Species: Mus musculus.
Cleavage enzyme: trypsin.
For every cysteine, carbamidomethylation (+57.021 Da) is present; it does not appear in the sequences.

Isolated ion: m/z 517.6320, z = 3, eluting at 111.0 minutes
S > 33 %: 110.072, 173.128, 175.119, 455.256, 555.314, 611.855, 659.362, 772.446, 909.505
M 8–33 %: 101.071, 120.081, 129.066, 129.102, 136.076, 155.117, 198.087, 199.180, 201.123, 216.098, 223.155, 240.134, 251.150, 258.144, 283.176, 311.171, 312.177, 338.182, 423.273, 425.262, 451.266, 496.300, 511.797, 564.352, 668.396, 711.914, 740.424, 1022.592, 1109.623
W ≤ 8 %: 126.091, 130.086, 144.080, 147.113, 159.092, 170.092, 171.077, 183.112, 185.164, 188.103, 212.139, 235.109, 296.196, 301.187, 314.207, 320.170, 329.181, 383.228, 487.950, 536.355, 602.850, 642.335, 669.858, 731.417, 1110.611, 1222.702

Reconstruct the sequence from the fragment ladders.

The neutral mass of the precursor (m/z 517.6320, 3+) is 1549.874 Da.

y series | from C-terminus | start H2O + H+ (19.018):
y1 175.119: +156.101 = R
y2 312.177: +137.058 = H
y3 425.262: +113.085 = L/I
y4 496.300: +71.038 = A
y5 659.362: +163.062 = Y
y6 772.446: +113.084 = L/I
y7 909.505: +137.059 = H
y8 1022.592: +113.087 = L/I
y9 1109.623: +87.031 = S
y10 1222.702: +113.079 = L/I
The last y ion falls 328.18 short of MH+, which corresponds to a gap, left open

Stepping through the b ions from the N-terminus, beginning from a proton (1.007):
b(n) 129.066: +128.059 = a gap consistent with Q, or A + G
b(n) 216.098: +87.032 = S
b(n) 329.181: +113.083 = L/I

So far the sequence reads <gap 128.059>SLLSLHLYALHR, with masses in place of the unread parts. Leu and Ile weigh the same, so both are written L.

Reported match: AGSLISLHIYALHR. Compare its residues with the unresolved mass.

Gap 128.059 -> AG (128.059)
The whole peptide comes to 1549.873 Da, against 1549.874 measured.

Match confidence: 0.99
Annotated peaks: y5 at 659.36; y6 at 772.45; y10++ at 611.86; y7++ at 455.26; y9++ at 555.31; y7 at 909.51; Imm-H at 110.07; internal SL-CO at 173.13; y1 at 175.12; y9 at 1109.62; y4 at 496.30; b2 at 129.07; internal SLH at 338.18; b3 at 216.10; internal SL at 201.12; internal ISLH at 451.27; internal LH at 251.15; y13++ at 740.42; Imm-Y at 136.08; y8++ at 511.80; a2 at 101.07; y11++ at 668.40; internal LH-CO at 223.16; y12++ at 711.91; y2 at 312.18; internal GSL-H2O at 240.13; b3-H2O at 198.09; y8 at 1022.59; y3 at 425.26; b4-H2O at 311.17; internal GSL at 258.14; internal SLI-H2O at 296.20; a4 at 301.19; y13-H2O++ at 731.42; internal SLH-H2O at 320.17; b4 at 329.18; y10-H2O++ at 602.85; internal SLI at 314.21; y10 at 1222.70; internal YA at 235.11; internal SL-H2O at 183.11; y5-NH3 at 642.34; a3 at 188.10